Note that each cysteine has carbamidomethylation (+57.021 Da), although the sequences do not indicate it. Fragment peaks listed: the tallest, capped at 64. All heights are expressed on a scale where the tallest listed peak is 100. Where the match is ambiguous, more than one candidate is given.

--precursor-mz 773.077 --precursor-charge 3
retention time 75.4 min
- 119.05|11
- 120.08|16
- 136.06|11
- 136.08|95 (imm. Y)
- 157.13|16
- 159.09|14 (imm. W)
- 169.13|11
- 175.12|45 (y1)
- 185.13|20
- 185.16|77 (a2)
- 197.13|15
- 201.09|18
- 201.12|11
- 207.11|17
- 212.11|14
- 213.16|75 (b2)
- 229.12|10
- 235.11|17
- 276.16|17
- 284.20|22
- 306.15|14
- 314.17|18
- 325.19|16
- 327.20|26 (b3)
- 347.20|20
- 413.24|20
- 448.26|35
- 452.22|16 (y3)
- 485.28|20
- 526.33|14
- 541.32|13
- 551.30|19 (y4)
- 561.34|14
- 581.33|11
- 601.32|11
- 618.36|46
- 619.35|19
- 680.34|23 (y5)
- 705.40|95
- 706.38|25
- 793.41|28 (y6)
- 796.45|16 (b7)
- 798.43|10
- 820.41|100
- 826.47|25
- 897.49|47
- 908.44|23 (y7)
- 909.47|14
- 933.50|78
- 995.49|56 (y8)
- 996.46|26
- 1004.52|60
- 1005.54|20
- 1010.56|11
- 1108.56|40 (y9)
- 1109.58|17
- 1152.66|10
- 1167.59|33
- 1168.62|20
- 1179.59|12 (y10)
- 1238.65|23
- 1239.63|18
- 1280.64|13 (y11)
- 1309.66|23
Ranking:
1) LVNWSPVLQTAISDLEVNYR | 0.99
Modifications: none; Formula: C105H165N27O32; Share of listed intensity explained: 33%; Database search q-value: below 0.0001; Species: Mycobacterium tuberculosis; Measured neutral mass: 2316.209 Da; Order not fixed by the main ion series: L1-V2, W4-V7, L8-Q9, N18-Y19

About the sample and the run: Sample from Mycobacterium tuberculosis. Conditions of this sample: material: cells; medium: Middlebrook 7H9 with OADC; extract: whole-cell lysate, in-gel trypsin digest. Proteolytic enzyme: trypsin. The spectra were recorded on Q Exactive.